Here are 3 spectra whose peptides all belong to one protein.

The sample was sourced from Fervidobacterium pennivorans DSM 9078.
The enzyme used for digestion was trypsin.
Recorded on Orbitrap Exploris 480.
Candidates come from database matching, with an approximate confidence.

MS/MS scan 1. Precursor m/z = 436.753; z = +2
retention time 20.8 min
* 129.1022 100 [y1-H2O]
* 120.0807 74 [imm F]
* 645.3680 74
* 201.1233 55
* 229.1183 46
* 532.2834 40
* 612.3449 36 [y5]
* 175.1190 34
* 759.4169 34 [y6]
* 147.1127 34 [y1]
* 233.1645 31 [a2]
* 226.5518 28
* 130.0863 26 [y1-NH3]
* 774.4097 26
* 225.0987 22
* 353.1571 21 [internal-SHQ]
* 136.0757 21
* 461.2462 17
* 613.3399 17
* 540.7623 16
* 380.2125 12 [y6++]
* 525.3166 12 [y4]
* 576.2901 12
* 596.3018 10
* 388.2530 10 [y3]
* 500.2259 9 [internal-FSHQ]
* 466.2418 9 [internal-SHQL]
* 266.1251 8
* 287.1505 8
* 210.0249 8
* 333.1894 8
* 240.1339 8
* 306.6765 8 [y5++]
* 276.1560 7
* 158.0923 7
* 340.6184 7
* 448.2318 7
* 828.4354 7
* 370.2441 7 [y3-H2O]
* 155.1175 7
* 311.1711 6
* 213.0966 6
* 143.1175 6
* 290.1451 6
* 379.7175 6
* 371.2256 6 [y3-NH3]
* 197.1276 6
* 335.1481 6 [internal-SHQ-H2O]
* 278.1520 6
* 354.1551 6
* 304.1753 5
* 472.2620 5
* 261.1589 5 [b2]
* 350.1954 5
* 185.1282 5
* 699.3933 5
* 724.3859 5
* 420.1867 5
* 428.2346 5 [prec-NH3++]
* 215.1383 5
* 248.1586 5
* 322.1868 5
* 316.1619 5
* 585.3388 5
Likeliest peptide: IFSHQLK - strong
Another precursor seems to contribute: VELAQTGR [z=2] - 175.1190 (y1), 229.1183 (b2), 333.1894 (y3), 461.2462 (y4), 532.2834 (y5), 645.3680 (y6), 774.4097 (y7)

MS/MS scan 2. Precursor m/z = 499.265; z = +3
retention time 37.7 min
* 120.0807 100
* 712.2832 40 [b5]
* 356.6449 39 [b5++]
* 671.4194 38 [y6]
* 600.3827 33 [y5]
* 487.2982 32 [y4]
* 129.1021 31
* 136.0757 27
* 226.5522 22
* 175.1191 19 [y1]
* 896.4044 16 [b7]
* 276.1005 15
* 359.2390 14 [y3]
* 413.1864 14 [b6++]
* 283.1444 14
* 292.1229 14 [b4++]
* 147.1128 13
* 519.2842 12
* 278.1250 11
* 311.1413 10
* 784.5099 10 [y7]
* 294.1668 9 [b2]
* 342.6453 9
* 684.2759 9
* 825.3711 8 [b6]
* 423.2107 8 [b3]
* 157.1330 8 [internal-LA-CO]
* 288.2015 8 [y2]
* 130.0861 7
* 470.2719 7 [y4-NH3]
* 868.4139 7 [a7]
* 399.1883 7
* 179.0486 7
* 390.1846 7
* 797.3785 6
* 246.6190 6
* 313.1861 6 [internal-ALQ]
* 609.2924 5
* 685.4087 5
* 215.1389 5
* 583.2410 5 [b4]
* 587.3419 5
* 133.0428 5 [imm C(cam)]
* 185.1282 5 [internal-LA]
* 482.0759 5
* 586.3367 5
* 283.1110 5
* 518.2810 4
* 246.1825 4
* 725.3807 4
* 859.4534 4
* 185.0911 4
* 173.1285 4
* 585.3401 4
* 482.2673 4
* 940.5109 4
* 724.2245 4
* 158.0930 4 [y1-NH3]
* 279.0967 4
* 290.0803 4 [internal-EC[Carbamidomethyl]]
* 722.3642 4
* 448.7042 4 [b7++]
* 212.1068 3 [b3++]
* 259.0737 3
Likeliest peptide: RHEC[Carbamidomethyl]ELALQALR - very strong

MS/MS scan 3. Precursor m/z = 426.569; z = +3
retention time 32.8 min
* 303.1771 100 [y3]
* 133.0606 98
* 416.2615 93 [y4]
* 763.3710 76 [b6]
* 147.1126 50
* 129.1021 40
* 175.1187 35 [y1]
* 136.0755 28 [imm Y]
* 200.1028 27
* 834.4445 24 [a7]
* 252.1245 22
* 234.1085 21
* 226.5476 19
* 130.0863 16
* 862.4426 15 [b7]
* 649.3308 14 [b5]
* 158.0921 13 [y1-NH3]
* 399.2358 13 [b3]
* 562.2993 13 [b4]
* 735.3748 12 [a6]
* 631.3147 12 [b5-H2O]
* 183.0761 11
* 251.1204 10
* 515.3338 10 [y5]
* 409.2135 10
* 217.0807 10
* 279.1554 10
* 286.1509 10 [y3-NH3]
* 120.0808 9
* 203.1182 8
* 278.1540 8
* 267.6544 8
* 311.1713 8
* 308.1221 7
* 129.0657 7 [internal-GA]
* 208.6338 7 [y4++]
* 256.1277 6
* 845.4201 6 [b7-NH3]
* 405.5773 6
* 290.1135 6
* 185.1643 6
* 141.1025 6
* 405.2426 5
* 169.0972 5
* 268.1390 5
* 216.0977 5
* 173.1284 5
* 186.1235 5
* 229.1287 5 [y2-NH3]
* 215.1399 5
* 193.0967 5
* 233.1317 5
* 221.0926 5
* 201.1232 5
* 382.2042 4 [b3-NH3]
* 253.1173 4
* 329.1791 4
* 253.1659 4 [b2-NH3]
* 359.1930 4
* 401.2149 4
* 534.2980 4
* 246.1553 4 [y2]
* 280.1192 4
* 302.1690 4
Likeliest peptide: LREYSNVLGAR - very strong

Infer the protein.
Galactokinase (Ferpe_0844, H9UBR7).

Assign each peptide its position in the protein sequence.
IFSHQLK (49-55), RHECELALQALR (205-216), LREYSNVLGAR (294-304).

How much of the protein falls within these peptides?
8%, that is 30 of 356 residues.